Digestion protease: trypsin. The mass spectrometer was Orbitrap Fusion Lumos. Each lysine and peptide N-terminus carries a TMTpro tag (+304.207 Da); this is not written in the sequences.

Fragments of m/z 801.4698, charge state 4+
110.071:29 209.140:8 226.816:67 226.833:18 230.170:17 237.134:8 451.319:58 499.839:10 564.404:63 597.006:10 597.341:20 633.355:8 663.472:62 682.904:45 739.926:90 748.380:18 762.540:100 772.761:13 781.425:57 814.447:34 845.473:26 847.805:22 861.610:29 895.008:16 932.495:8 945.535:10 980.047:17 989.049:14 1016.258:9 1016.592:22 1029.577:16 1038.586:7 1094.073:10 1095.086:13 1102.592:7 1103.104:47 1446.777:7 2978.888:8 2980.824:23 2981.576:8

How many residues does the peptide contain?
The peptide has 21 residues.

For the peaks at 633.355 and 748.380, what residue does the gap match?
Peak-to-peak difference 115.025; matches aspartate (D), residue mass 115.027.

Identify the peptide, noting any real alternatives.
NVDDALKNPNVTSVEHVVVLK [99%]

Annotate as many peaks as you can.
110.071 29 imm(H)
209.140 8 int(HV-CO)
226.816 67 ?
226.833 18 ?
230.170 17 ?
237.134 8 int(HV)
451.319 58 y(1)
499.839 10 y(6)²⁺
564.404 63 y(2)
597.006 10 ?
597.341 20 ?
633.355 8 b(3)
663.472 62 y(3)
682.904 45 b(7)²⁺
739.926 90 b(8)²⁺
748.380 18 b(4)
762.540 100 y(4)
772.761 13 ?
781.425 57 b(16)³⁺
814.447 34 b(17)³⁺
845.473 26 b(10)²⁺
847.805 22 ?
861.610 29 y(5)
895.008 16 b(11)²⁺
932.495 8 b(6)
945.535 10 b(12)²⁺
980.047 17 b(13)-H2O²⁺
989.049 14 b(13)²⁺
1016.258 9 ?
1016.592 22 ?
1029.577 16 b(14)-H2O²⁺
1038.586 7 b(14)²⁺
1094.073 10 ?
1095.086 13 ?
1102.592 7 ?
1103.104 47 b(15)²⁺
1446.777 7 ?
2978.888 8 ?
2980.824 23 ?
2981.576 8 ?

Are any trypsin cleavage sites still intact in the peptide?
Number missed: 1, directly after K7.